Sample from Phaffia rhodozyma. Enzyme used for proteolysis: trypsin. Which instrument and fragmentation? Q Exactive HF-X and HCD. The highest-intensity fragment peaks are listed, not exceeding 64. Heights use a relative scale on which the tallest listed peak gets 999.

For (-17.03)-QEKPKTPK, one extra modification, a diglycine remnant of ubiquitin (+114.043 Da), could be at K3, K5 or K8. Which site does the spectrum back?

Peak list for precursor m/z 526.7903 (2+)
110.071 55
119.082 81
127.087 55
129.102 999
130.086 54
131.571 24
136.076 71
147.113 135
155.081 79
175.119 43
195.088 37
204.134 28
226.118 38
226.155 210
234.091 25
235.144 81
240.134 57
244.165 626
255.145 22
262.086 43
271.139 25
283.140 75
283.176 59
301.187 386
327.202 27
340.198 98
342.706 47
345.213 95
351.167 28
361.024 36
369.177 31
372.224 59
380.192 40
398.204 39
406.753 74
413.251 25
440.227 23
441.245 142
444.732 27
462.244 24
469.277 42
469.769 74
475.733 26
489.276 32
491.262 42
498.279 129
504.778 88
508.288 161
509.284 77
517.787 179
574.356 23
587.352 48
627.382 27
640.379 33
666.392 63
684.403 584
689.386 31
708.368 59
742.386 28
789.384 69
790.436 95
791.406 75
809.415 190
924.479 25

On the basis of y5(2+) at 342.706, y4 at 587.352 and y5 at 684.403, the site that fits is K5, not K3. A fit to y1 at 147.113, y2 at 244.165 and b6 at 809.415 is obtained with K5 and not with K8. site: K5 | peptide: (-17.03)-QEKPK(+114.04)TPK.

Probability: 0.99
Fragment matches:
y1-H2O	129.102
y2	244.165
y5	684.403
y2-H2O	226.155
b6	809.415
p-H2O(2+)	517.787
internal PK(+114.04)T	441.245
y1	147.113
y3	345.213
b6-H2O	791.406
y6(2+)	406.753
y5-H2O	666.392
b5	708.368
y1-NH3	130.086
y4	587.352
y5(2+)	342.706
b3	369.177
b3-H2O	351.167
b7-H2O(2+)	444.732
y3-H2O	327.202